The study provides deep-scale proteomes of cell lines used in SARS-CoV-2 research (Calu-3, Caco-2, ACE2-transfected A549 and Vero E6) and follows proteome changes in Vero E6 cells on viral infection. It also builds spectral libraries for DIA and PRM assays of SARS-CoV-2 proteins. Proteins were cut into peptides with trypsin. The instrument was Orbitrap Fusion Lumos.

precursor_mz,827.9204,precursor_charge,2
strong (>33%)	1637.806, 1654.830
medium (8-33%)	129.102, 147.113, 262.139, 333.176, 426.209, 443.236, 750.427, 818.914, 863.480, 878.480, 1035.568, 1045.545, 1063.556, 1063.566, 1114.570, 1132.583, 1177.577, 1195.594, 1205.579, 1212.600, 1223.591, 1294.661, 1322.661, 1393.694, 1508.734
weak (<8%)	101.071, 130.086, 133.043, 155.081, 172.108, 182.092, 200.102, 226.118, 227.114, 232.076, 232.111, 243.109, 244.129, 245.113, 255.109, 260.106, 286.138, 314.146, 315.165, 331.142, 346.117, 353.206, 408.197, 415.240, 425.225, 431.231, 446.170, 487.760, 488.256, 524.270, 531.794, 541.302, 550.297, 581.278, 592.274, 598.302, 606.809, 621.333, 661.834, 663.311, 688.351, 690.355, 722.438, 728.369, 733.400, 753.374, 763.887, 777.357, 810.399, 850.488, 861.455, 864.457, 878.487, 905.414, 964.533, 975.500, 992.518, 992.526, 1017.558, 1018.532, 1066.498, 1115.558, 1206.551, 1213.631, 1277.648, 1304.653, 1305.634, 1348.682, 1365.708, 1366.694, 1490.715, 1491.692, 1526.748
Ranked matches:
1) QASRPPIQNAC(+57.02)VADK (confidence 0.99)
PTMs: carbamidomethylation on C11
Elemental formula: C68H115N23O23S
Calculated mass: 1653.8257 Da
Explained intensity: 75%
Peak assignments: 101.071 is a1, 129.102 is y1-H2O, 130.086 is y1-NH3, 133.043 is imm C(cam), 147.113 is y1, 172.108 is a2, 182.092 is b2-H2O, 200.102 is b2, 232.076 is int. AC(+57.02), 232.111 is int. C(+57.02)V-CO, 243.109 is int. QN, 244.129 is y2-H2O, 245.113 is y2-NH3, 260.106 is int. C(+57.02)V, 262.139 is y2, 286.138 is int. VAD, 314.146 is int. QNA, 315.165 is y3-H2O, 331.142 is int. AC(+57.02)V, 333.176 is y3, 346.117 is int. NAC(+57.02), 415.240 is a4, 425.225 is b4-H2O, 426.209 is b4-NH3, 431.231 is b8-NH3^2, 443.236 is b4, 446.170 is int. C(+57.02)VAD, 487.760 is b9-H2O^2, 488.256 is b9-NH3^2, 550.297 is int. PPIQN, 592.274 is y5, 606.809 is y11^2, 621.333 is int. PPIQNA, 661.834 is b12^2, 663.311 is y6, 688.351 is b13-H2O^2, 728.369 is y13^2, 733.400 is b7-NH3, 750.427 is b7, 763.887 is y14^2, 777.357 is y7, 818.914 is parent-H2O^2, 850.488 is a8, 861.455 is b8-NH3, 878.487 is b8, 905.414 is y8, 964.533 is a9, 975.500 is b9-NH3, 992.526 is b9, 1035.568 is a10, 1045.545 is b10-H2O, 1063.566 is b10, 1115.558 is y10, 1195.594 is a11, 1205.579 is b11-H2O, 1206.551 is b11-NH3, 1212.600 is y11, 1223.591 is b11, 1294.661 is a12, 1304.653 is b12-H2O, 1305.634 is b12-NH3, 1322.661 is b12, 1365.708 is a13, 1393.694 is b13, 1490.715 is b14-H2O, 1491.692 is b14-NH3, 1508.734 is b14, 1654.830 is parent